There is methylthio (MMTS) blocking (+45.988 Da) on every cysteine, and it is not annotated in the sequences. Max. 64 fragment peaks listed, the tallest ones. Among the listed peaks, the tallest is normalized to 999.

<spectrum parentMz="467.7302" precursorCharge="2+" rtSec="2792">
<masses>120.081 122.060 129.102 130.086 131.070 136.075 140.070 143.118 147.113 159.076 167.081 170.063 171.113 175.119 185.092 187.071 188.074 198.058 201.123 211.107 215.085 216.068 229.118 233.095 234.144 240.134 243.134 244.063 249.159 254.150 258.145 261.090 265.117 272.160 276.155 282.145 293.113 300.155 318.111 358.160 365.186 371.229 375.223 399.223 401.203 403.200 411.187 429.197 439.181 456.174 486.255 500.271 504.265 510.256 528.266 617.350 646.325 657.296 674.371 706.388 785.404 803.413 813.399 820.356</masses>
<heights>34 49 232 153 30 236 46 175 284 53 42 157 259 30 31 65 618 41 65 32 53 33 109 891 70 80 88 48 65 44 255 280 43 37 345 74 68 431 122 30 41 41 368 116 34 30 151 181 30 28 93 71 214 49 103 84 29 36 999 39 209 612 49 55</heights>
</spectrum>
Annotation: y_1 at 147.113, y_2 at 276.155, y_3 at 375.223, y_4 at 504.265, y_5 at 617.350, y_6 at 674.371, y_7 at 803.413, b_2 at 261.090, b_3 at 318.111, y_1-H2O at 129.102, y_1-NH3 at 130.086, y_2-H2O at 258.145, y_4-H2O at 486.255, y_7-H2O at 785.404, a_2 at 233.095, internal GL-CO at 143.118, internal EG-CO at 159.076, internal GL at 171.113, internal EG at 187.071, internal EV-CO at 201.123, internal EV-H2O at 211.107, internal EV at 229.118, internal LE at 243.134, internal EGL-H2O at 282.145, internal EGL at 300.155, internal EVE at 358.160, internal GLEV at 399.223, internal EGLE at 429.197
Putative IDs:
#1 MEGLEVEK | 99%
PTMs: none
Calculated mass: 933.4477 Da
Mass error: -2.0 ppm
Intensity explained: 72%
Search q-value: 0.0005
Measured neutral mass: 933.446 Da
Residues whose order the peaks leave open: none

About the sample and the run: organism=Marchantia polymorpha. Protein digestion was performed with trypsin. Mass spectrometer: Orbitrap Exploris 480. Fragmentation method: HCD.